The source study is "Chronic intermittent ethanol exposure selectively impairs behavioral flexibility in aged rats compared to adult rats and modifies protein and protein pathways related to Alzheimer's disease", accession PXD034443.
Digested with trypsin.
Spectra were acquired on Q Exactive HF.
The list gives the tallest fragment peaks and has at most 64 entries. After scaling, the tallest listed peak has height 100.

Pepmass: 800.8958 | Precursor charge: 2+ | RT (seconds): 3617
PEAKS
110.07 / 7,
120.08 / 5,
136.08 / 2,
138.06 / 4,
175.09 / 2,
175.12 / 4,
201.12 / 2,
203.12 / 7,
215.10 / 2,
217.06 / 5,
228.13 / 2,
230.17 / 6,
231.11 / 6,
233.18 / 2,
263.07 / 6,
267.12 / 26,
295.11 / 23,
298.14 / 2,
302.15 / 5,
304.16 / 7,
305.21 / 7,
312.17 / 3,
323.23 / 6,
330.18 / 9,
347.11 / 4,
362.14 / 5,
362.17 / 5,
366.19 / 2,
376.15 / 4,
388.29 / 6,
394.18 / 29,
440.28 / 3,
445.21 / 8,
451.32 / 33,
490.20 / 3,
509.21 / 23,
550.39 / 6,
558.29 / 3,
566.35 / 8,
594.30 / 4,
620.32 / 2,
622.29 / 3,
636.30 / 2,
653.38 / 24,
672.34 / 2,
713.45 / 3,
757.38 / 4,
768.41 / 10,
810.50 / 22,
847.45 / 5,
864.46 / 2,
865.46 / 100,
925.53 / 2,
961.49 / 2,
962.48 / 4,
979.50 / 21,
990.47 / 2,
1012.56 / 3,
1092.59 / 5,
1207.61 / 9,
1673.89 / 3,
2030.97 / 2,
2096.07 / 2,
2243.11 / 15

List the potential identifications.
- M(ox)FVDLNPDSDK(tmtpro) (99%)

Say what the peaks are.
y(1)	451.32
y(2)	566.35
y(3)	653.38
y(4)	768.41
y(5)	865.46
y(6)	979.50
y(7)	1092.59
y(8)	1207.61
b(2)	295.11
b(3)	394.18
b(4)	509.21
b(5)	622.29
y(5)-18	847.45
y(6)-18	961.49
y(6)-17	962.48
b(2)-64	231.11
b(3)-64	330.18
b(4)-64	445.21
b(5)-64	558.29
b(6)-64	672.34
a(2)	267.12
a(3)	366.19
a(5)	594.30
internal-VD	215.10
internal-LN	228.13
internal-FVD	362.17
Imm-F	120.08
tag ion	305.21

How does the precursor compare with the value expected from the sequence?
Theory gives m/z 800.8960; the error is then -0.3 ppm.

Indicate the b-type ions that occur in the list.
b2, b3, b4 and b5.

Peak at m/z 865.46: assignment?
m/z 865.46 is labelled y(5), which refers to the last 5 residues (PDSDK), charge 1+.